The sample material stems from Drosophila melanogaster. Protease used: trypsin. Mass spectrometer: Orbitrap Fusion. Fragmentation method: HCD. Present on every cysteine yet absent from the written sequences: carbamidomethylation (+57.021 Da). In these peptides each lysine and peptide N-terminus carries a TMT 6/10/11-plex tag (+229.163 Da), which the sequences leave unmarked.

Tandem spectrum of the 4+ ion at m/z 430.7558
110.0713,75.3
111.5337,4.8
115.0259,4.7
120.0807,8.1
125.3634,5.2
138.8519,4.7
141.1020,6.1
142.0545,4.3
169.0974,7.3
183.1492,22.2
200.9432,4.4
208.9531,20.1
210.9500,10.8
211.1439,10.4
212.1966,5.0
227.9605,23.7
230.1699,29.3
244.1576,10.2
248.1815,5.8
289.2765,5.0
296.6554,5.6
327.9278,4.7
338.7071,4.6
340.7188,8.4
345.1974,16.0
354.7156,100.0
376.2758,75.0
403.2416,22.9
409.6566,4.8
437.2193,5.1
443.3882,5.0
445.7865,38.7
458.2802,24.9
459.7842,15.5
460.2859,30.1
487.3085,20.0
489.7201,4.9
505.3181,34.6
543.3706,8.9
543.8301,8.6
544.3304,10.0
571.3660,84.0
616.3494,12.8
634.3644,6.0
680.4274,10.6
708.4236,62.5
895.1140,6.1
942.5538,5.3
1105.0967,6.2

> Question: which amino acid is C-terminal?
The residue is lysine (K).

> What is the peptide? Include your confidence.
DLLHPLPAEEK, 99%

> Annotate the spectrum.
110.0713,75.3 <Imm-H>
111.5337,4.8 <n/a>
115.0259,4.7 <n/a>
120.0807,8.1 <n/a>
125.3634,5.2 <n/a>
138.8519,4.7 <n/a>
141.1020,6.1 <int. PA-CO>
142.0545,4.3 <n/a>
169.0974,7.3 <int. PA>
183.1492,22.2 <int. PL-CO>
200.9432,4.4 <n/a>
208.9531,20.1 <n/a>
210.9500,10.8 <n/a>
211.1439,10.4 <int. PL>
212.1966,5.0 <n/a>
227.9605,23.7 <n/a>
230.1699,29.3 <cleaved tag>
244.1576,10.2 <y2-H2O²⁺>
248.1815,5.8 <n/a>
289.2765,5.0 <n/a>
296.6554,5.6 <n/a>
327.9278,4.7 <n/a>
338.7071,4.6 <n/a>
340.7188,8.4 <n/a>
345.1974,16.0 <b1>
354.7156,100.0 <b4²⁺>
376.2758,75.0 <y1>
403.2416,22.9 <b5²⁺>
409.6566,4.8 <n/a>
437.2193,5.1 <n/a>
443.3882,5.0 <n/a>
445.7865,38.7 <n/a>
458.2802,24.9 <b2>
459.7842,15.5 <b6²⁺>
460.2859,30.1 <n/a>
487.3085,20.0 <y2-H2O>
489.7201,4.9 <n/a>
505.3181,34.6 <y2>
543.3706,8.9 <a3>
543.8301,8.6 <b8²⁺>
544.3304,10.0 <b8²⁺ isotope>
571.3660,84.0 <b3>
616.3494,12.8 <y3-H2O>
634.3644,6.0 <y3>
680.4274,10.6 <a4>
708.4236,62.5 <b4>
895.1140,6.1 <n/a>
942.5538,5.3 <n/a>
1105.0967,6.2 <n/a>

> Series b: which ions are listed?
b1, b2, b3, b4, b5, b6 and b8.

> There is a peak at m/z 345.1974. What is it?
m/z 345.1974 corresponds to b1, i.e. the first residue (D), charge 1+.

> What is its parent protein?
40S ribosomal protein S27 (RpS27, Q9VBU9), residues 6 to 16.

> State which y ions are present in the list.
y1, y2 and y3.